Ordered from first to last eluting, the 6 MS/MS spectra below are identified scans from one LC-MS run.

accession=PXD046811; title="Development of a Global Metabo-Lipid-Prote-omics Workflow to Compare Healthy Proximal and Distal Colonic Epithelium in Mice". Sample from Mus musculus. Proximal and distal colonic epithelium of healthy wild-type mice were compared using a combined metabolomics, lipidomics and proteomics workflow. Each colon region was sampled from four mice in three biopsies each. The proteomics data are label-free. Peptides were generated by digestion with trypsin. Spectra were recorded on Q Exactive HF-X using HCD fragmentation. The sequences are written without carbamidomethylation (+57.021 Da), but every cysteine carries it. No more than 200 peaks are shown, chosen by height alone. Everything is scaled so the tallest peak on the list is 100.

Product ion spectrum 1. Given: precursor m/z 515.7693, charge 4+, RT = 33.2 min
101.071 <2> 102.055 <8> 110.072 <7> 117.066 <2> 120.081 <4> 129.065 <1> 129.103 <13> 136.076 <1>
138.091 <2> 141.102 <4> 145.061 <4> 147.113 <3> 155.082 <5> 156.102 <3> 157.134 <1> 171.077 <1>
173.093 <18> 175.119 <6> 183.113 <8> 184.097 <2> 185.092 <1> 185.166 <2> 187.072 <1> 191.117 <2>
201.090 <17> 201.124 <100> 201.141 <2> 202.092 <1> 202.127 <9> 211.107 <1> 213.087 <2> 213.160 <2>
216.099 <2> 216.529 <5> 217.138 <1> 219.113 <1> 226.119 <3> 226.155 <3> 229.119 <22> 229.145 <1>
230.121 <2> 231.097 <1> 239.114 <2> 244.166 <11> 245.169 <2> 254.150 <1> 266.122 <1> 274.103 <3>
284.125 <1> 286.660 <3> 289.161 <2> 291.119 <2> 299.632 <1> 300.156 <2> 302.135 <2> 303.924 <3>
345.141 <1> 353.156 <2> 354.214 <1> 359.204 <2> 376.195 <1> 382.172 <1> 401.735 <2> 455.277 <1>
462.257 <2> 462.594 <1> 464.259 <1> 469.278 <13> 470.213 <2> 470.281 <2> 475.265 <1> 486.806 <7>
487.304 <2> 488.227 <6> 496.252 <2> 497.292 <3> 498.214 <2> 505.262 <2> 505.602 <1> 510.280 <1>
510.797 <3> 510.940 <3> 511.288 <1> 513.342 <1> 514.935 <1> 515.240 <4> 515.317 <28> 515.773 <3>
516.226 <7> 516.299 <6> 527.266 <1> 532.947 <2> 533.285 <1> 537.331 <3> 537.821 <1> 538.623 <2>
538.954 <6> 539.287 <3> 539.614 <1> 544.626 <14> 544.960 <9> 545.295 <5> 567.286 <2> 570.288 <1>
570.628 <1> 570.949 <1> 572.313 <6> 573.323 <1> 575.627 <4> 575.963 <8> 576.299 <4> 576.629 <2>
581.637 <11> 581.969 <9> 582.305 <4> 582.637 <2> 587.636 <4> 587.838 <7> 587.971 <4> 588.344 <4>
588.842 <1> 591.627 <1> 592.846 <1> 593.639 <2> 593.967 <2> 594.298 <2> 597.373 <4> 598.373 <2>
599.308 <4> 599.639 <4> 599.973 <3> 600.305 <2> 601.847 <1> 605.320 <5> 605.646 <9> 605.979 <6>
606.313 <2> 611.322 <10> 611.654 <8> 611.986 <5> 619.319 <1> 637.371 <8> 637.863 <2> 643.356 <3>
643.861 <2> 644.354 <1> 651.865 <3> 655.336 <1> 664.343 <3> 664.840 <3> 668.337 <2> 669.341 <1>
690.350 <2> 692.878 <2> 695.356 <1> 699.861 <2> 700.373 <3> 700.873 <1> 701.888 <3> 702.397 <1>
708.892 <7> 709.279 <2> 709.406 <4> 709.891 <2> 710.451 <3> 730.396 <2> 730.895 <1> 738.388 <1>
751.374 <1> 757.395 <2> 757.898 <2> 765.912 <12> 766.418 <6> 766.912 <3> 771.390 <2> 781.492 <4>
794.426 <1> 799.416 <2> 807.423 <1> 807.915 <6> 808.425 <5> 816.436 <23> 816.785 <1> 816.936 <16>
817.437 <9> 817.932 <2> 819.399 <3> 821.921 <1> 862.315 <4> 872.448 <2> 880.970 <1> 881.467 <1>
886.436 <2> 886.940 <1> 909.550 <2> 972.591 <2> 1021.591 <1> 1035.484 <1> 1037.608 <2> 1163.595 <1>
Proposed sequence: DLAETNNQHQQALKPQPK (prob. 99%)
Backbone bonds with an ion: 15 of 17; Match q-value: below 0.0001; Source protein: Golgi membrane protein 1 (Golm1, Q91XA2); Residues: 189-206
Fragment matches: Imm-Q (101.071); Imm-E (102.055); Imm-H (110.072); y1-H2O (129.103); y1 (147.113); a2 (201.124); a2 13C (202.127); b2-H2O (211.107); int ET-H2O (213.087); int TN (216.099); int PQ (226.119); y2-H2O (226.155); b2 (229.119); b2 13C (230.121); int ET (231.097); y2 (244.166); y2 13C (245.169); int AET-H2O (284.125); b3 (300.156); int AET (302.135); int ETN (345.141); y3-H2O (354.214); y8^2+ (455.277); y4 (469.278); y4 13C (470.281); y9-NH3^2+ (510.797); y13^3+ (510.940); y14^3+ (544.626); y14^3+ 13C (544.960); y14^3+ 13C2 (545.295); y15^3+ (587.636); y10^2+ (587.838); y15^3+ 13C (587.971); y10^2+ 13C (588.344); y10^2+ 13C2 (588.842); y5 (597.373); y5 13C (598.373); y16^3+ (611.322); y16^3+ 13C (611.654); y16^3+ 13C2 (611.986); y11-NH3^2+ (643.356); y11-NH3^2+ 13C (643.861); y11^2+ (651.865); y12-NH3^2+ (700.373); y12-NH3^2+ 13C (700.873); y12^2+ (708.892); y6 (710.451); y13-NH3^2+ (757.395); y13-NH3^2+ 13C (757.898); y13^2+ (765.912); y13^2+ 13C (766.418); y7 (781.492); y14-H2O^2+ (807.423); y14-NH3^2+ (807.915); y14^2+ (816.436); y14^2+ 13C (816.936); y14^2+ 13C2 (817.437); y14^2+ 13C3 (817.932); y15-NH3^2+ (872.448); y8 (909.550); y9 (1037.608)

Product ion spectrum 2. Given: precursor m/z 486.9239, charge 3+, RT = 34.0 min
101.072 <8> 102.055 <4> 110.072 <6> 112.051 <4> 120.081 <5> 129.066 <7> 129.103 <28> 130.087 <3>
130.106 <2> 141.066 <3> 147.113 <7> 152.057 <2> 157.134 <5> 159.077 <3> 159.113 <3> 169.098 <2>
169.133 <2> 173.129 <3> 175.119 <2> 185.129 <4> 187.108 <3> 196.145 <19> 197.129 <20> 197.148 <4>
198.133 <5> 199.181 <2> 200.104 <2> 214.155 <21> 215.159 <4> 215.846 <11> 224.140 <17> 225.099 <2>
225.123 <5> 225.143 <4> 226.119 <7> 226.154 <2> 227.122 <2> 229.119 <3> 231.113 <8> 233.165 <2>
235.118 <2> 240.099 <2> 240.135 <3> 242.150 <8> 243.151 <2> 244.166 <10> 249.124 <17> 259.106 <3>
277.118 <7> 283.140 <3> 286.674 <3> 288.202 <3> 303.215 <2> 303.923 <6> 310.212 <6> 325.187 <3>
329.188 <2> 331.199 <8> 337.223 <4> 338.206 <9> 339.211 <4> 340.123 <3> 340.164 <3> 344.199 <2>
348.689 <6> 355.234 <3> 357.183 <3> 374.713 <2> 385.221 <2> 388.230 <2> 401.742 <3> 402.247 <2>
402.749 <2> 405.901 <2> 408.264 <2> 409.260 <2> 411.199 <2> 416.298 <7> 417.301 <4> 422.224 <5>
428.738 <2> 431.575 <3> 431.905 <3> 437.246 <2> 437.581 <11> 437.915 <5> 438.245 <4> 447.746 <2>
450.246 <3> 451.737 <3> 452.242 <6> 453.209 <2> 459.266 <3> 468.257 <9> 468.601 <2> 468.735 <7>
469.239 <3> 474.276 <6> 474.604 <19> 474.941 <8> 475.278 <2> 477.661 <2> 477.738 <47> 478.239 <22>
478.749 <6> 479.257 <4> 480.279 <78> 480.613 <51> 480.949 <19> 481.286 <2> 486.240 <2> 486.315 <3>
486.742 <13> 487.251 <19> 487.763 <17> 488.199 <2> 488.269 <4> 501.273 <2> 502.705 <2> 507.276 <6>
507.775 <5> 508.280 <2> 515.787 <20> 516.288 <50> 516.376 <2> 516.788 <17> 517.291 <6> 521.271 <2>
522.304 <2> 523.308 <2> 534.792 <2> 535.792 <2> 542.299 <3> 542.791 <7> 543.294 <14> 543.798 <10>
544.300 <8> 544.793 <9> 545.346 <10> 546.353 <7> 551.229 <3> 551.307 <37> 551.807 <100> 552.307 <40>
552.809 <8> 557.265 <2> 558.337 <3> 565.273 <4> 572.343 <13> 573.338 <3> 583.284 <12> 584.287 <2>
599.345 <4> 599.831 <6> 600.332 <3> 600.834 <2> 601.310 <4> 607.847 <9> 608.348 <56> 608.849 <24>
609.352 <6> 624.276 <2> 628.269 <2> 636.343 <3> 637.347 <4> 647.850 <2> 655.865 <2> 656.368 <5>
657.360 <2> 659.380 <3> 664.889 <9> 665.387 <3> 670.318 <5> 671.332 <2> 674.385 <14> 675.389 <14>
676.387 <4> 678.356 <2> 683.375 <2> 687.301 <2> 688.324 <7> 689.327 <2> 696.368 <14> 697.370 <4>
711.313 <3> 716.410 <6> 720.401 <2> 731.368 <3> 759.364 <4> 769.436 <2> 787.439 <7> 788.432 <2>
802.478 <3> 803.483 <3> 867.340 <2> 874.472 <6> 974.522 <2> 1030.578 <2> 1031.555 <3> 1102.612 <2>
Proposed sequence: EDALRAEEELRK (prob. 90%)
Backbone bonds with an ion: 8 of 11; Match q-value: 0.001; Source protein: Phospholipase D1 (Pld1, Q9Z280); Residues: 1028-1039
Fragment matches: a1 (102.055); y1-H2O (129.103); y1-NH3 (130.087); y1-H2O 13C (130.106); y1 (147.113); y2 (303.215); y3 (416.298); y3 13C (417.301); y8-NH3^2+ (507.276); y8-NH3^2+ 13C (507.775); y8-NH3^2+ 13C2 (508.280); y8^2+ (515.787); y4 (545.346); y4 13C (546.353); y10^2+ (607.847); y5-H2O (656.368); y5-NH3 (657.360); y5 (674.385); y7 (874.472)
Likely interfering peptide: VSAGTAVVNR (2+), giving y1 (175.119); b2 (187.108); y3 (388.230); b6 (487.251); y5 (558.337); y7 (716.410); y8 (787.439)

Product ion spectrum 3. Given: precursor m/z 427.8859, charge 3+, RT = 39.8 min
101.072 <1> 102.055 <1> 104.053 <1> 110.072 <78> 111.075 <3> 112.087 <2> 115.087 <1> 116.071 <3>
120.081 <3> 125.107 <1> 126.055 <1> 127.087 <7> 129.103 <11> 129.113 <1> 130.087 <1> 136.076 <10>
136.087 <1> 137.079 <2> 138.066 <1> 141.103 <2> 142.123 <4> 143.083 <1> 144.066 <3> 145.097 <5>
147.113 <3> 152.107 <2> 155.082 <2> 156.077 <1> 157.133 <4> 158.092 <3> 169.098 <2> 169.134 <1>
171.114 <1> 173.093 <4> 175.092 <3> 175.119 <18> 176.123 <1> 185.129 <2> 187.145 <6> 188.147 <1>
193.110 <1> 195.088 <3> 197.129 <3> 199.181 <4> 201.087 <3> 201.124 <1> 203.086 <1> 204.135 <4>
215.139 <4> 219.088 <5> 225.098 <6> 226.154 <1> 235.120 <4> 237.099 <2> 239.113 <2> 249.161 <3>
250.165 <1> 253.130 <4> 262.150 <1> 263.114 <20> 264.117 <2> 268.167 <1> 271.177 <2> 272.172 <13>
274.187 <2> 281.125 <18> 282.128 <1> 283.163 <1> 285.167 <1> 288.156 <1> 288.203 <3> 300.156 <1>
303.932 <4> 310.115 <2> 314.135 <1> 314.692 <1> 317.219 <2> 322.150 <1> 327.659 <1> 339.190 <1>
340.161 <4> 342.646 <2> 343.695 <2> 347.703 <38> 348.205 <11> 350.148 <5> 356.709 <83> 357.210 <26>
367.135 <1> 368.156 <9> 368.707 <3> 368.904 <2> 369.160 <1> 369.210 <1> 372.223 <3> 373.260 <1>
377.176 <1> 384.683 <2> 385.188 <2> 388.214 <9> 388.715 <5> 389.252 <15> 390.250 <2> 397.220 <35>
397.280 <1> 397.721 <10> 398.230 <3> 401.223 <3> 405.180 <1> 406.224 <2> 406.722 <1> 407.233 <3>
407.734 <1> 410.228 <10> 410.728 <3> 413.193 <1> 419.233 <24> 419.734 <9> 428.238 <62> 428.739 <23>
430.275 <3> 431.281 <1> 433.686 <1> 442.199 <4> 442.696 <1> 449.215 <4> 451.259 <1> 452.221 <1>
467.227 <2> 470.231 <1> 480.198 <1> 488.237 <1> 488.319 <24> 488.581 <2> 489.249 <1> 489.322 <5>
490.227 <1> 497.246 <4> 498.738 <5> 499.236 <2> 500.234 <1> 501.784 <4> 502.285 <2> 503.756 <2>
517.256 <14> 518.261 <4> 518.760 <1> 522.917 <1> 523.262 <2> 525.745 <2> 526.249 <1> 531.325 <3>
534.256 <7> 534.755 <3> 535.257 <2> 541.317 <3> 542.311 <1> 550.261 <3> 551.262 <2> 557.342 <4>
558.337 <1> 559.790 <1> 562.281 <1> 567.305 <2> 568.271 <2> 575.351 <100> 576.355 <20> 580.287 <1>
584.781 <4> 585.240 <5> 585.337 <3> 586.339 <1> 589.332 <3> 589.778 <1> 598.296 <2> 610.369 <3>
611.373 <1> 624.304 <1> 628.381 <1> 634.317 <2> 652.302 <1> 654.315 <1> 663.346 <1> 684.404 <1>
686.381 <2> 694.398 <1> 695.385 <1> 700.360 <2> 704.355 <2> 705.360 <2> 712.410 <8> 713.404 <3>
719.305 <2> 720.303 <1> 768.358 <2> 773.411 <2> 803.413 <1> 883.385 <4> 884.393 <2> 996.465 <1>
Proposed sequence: LTAIDNHPMNR (prob. 99%)
Backbone bonds with an ion: 9 of 10; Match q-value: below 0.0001; Source protein: Apoptosis facilitator Bcl-2-like protein 14 (Bcl2l14, Q9CPT0); Residues: 283-293
Fragment matches: Imm-M (104.053); Imm-H (110.072); Imm-H 13C (111.075); Imm-R-NH3 (112.087); Imm-R (129.113); y1-NH3 (158.092); y1 (175.119); y1 13C (176.123); a2 (187.145); a2 13C (188.147); b2-H2O (197.129); b2 (215.139); b3-H2O (268.167); int AID (300.156); y5^2+ (327.659); int DNH (367.135); y6^2+ (384.683); y6^2+ 13C (385.188); y7-NH3^2+ (433.686); y7^2+ (442.199); b9-H2O^2+ (488.237); y8-NH3^2+ (490.227); b9^2+ (497.246); y8^2+ (498.738); y8^2+ 13C (499.236); y4 (517.256); y4 13C (518.261); y9-NH3^2+ (525.745); y9-NH3^2+ 13C (526.249); y9^2+ (534.256); y9^2+ 13C (534.755); y9^2+ 13C2 (535.257); y10^2+ (584.781); y5 (654.315); y6 (768.358); y7 (883.385); y7 13C (884.393); y8 (996.465)

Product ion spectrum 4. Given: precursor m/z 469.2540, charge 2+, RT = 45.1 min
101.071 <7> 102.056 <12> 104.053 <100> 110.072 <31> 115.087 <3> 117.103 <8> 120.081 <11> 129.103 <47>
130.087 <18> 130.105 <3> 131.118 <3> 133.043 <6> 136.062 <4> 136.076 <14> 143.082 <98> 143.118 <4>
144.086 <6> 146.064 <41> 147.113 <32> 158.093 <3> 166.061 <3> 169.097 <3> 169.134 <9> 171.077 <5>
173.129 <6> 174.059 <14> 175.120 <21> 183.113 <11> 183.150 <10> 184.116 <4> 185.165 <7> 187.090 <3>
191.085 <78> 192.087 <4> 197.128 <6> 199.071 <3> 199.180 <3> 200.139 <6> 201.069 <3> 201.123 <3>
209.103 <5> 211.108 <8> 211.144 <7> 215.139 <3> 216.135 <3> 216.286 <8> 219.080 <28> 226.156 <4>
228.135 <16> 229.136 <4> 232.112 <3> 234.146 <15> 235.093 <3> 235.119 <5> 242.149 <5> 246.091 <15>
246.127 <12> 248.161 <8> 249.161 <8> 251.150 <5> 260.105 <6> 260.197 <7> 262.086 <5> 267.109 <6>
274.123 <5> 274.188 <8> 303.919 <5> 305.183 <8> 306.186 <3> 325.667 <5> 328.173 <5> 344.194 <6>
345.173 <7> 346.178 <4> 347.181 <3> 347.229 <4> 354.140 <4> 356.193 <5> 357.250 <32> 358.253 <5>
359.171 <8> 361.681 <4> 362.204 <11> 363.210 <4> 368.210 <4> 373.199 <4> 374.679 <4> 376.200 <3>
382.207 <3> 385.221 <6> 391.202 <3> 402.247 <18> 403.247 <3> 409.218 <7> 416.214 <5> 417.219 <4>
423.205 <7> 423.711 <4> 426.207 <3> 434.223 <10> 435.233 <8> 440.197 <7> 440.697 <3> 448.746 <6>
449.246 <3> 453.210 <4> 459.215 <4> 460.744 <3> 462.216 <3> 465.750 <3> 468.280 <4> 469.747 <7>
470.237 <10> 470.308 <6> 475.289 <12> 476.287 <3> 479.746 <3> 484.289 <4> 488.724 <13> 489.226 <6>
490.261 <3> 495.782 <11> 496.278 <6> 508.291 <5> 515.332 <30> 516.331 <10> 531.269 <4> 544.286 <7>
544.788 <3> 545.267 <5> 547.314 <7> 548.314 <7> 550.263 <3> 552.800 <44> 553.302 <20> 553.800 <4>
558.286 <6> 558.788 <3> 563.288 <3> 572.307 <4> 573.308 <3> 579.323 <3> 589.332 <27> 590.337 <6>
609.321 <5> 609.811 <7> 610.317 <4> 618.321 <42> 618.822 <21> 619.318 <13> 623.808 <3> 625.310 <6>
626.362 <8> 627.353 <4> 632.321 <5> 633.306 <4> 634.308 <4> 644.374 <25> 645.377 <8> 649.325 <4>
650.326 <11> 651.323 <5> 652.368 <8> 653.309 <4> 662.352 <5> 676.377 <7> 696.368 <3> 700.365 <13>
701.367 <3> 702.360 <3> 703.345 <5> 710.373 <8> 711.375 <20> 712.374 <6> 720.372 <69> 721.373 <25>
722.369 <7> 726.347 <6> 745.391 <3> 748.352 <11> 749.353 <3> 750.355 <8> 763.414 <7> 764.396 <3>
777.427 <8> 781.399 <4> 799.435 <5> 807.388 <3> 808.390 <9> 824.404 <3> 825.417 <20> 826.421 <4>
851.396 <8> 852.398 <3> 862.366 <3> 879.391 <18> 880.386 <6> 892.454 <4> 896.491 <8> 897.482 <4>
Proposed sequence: LNYIEGTK (prob. 90%)
Backbone bonds with an ion: 6 of 7; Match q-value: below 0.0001; Source protein: Cytosolic non-specific dipeptidase (Cndp2, Q9D1A2); Residues: 454-461
Fragment matches: Imm-E (102.056); y1-H2O (129.103); y1-NH3 (130.087); y1-H2O 13C (130.105); Imm-Y (136.076); y1 (147.113); a2 (200.139); y4-NH3^2+ (209.103); b2-NH3 (211.108); b2 (228.135); b2 13C (229.136); y2 (248.161); y3 (305.183); y3 13C (306.186); b3 (391.202); y4-H2O (416.214); y4 (434.223); parent-NH3^2+ (460.744); y5 (547.314); y6 (710.373); y7-NH3 (807.388)
Likely interfering peptide: KPHAESLELQVR (3+), giving y1 (175.120); b2 (226.156); y2 (274.188); y3 (402.247); y4 (515.332); y5 (644.374); b6 (650.326); b7 (763.414); b8 (892.454)

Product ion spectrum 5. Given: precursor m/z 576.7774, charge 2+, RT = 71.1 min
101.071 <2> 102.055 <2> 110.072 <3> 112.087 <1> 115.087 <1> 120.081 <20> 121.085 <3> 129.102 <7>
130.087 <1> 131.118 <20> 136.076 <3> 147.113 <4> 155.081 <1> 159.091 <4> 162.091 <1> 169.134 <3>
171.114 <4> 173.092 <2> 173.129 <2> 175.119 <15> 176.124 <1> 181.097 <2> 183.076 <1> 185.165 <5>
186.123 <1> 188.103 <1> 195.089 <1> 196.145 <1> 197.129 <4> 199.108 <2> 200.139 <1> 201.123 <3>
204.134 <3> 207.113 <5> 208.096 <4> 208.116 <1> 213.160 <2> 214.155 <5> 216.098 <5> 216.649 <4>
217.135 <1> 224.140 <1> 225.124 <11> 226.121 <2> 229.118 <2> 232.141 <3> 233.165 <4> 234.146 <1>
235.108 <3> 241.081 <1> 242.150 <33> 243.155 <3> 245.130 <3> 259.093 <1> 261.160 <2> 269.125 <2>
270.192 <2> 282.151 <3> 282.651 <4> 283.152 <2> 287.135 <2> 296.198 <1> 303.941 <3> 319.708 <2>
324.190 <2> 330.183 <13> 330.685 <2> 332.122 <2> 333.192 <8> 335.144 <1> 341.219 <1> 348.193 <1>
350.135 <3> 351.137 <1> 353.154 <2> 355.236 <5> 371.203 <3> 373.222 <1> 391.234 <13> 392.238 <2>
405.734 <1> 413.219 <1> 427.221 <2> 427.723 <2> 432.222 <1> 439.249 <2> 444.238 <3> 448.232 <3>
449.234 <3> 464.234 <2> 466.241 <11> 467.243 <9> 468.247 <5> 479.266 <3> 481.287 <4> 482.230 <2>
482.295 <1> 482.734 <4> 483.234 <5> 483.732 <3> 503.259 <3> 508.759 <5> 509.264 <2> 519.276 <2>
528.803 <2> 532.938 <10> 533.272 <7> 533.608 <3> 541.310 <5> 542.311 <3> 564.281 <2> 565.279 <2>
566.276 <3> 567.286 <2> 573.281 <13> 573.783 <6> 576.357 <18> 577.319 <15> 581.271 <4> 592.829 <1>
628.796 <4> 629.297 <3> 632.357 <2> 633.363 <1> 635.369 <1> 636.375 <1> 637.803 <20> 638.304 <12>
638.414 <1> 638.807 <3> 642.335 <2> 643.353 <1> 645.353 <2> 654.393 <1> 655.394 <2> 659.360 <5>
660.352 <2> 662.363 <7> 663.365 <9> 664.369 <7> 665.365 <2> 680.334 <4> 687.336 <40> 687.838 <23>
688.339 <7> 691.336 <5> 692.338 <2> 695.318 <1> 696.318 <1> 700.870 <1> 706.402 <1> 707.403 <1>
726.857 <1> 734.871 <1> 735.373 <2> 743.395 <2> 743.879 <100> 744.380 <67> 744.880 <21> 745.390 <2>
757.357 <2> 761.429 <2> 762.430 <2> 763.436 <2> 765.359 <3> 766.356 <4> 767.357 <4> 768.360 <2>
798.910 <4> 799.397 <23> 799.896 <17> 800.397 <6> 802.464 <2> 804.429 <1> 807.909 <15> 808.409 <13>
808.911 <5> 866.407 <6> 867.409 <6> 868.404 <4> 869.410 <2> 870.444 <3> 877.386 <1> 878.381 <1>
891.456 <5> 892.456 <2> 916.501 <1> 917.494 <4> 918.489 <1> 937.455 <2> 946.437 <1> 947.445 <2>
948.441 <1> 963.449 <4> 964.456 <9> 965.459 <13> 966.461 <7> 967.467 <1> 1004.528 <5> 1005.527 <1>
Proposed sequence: NTAWVSFDGR (prob. 90%)
Backbone bonds with an ion: 6 of 9; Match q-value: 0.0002; Source protein: NAD kinase (Nadk, P58058); Residues: 372-381
Fragment matches: Imm-R-NH3 (112.087); Imm-F (120.081); Imm-F 13C (121.085); Imm-W (159.091); y1 (175.119); y1 13C (176.124); a2 (188.103); b2 (216.098); y2 (232.141); b3-H2O (269.125); b3 (287.135); y5 (581.271); y6 (680.334); y8 (937.455)
Likely interfering peptide: HGGTIPVVPTAEFQDR (3+), giving b2 (195.089); b4 (353.154); b5 (466.241); b7 (662.363); b8 (761.429); y7 (866.407); y8 (963.449)

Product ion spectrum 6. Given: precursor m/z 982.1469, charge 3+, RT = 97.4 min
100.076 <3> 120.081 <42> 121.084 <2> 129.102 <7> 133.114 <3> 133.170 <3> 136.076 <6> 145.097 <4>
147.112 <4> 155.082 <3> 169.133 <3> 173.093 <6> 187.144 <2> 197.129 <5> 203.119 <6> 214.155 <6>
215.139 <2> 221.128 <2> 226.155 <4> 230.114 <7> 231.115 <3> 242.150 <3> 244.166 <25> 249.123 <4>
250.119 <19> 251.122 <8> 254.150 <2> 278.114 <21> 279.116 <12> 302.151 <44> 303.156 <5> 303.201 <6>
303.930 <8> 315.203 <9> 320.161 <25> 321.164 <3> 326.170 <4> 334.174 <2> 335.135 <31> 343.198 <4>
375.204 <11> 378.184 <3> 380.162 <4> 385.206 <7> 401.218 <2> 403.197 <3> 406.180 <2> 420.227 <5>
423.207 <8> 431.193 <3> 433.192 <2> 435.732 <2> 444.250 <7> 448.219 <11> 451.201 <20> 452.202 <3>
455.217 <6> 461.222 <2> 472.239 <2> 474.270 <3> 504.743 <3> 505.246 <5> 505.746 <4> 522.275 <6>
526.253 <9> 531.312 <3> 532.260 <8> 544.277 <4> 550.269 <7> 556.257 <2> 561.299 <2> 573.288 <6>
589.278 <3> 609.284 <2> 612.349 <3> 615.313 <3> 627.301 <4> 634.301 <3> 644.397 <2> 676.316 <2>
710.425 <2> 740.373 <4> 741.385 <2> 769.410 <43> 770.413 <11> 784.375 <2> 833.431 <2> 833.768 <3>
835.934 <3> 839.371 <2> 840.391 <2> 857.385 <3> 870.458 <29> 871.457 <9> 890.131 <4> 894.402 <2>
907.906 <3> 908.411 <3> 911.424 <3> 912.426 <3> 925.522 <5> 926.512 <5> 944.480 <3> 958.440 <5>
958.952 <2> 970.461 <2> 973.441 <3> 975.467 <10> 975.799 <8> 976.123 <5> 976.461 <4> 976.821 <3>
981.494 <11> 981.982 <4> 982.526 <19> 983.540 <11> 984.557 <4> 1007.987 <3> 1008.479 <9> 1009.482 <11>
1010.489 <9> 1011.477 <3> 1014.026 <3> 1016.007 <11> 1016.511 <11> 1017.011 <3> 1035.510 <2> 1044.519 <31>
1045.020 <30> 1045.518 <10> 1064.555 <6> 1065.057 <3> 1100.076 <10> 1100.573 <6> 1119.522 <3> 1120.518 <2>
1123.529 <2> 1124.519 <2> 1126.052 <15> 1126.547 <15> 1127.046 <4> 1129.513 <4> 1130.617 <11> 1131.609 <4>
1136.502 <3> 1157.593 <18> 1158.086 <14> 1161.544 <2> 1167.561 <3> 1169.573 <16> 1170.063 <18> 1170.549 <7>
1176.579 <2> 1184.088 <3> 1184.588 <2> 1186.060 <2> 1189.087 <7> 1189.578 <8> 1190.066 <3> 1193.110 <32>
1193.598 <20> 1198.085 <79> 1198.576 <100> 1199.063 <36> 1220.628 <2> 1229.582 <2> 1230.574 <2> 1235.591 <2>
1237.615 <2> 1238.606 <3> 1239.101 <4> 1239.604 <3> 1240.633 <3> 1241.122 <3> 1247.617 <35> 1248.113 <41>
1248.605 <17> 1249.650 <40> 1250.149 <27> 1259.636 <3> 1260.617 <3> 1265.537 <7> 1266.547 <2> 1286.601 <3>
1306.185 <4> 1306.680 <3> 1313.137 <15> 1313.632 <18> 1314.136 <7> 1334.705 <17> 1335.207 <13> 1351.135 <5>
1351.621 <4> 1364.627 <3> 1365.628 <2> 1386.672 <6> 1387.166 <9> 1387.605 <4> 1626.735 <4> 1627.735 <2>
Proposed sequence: ATFMVGSYGPRPEEYEFLTPVEEAPK (prob. 99%)
Backbone bonds with an ion: 19 of 25; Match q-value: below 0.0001; Source protein: Rho GDP-dissociation inhibitor 2 (Arhgdib, Q61599); Residues: 138-163
Fragment matches: Imm-F (120.081); Imm-F 13C (121.084); y1-H2O (129.102); Imm-Y (136.076); a2 (145.097); y1 (147.112); b2-H2O (155.082); int PV-CO (169.133); b2 (173.093); int LT-CO (187.144); int PV (197.129); int LT (215.139); int TF-CO (221.128); y2-H2O (226.155); int MV (231.115); y2 (244.166); int TF (249.123); int FM-CO (251.122); int FM (279.116); b3-H2O (302.151); b3-H2O 13C (303.156); y3 (315.203); b3 (320.161); b3 13C (321.164); int PVE (326.170); int FMV (378.184); int TFM (380.162); y7^2+ (385.206); a4 (423.207); b4-H2O (433.192); y8^2+ (435.732); y4 (444.250); b4 (451.201); b4 13C (452.202); int PVEE (455.217); a5 (522.275); int PVEEA (526.253); b5-H2O (532.260); b5 (550.269); y5-NH3 (556.257); y5 (573.288); b6-H2O (589.278); b7-H2O (676.316); y7 (769.410); y7 13C (770.413); b8-H2O (839.371); b8 (857.385); y8 (870.458); y8 13C (871.457); b16^2+ (907.906); b16^2+ 13C (908.411); b10 (1011.477); y17^2+ (1016.007); y17^2+ 13C (1016.511); y17^2+ 13C2 (1017.011); y18-H2O^2+ (1035.510); y18^2+ (1044.519); y18^2+ 13C (1045.020); y18^2+ 13C2 (1045.518); y19^2+ (1126.052); y19^2+ 13C (1126.547); y19^2+ 13C2 (1127.046); y10 (1130.617); b11 (1167.561); y20^2+ (1169.573); y21-H2O^2+ (1189.087); y21-H2O^2+ 13C (1189.578); y21^2+ (1198.085); y21^2+ 13C (1198.576); y22-H2O^2+ (1238.606); y22-H2O^2+ 13C (1239.101); y22-H2O^2+ 13C2 (1239.604); y22^2+ (1247.617); y22^2+ 13C (1248.113); y22^2+ 13C2 (1248.605); y11 (1259.636); y23^2+ (1313.137); y23^2+ 13C (1313.632); y23^2+ 13C2 (1314.136); b24^2+ (1351.135); y24^2+ (1386.672); y24^2+ 13C (1387.166)
Likely interfering peptide: TQLEELEDELQATEDAK (2+), giving b2 (230.114); b3 (343.198); b4 (472.239); y6 (634.301); b8 (958.440); y10 (1119.522)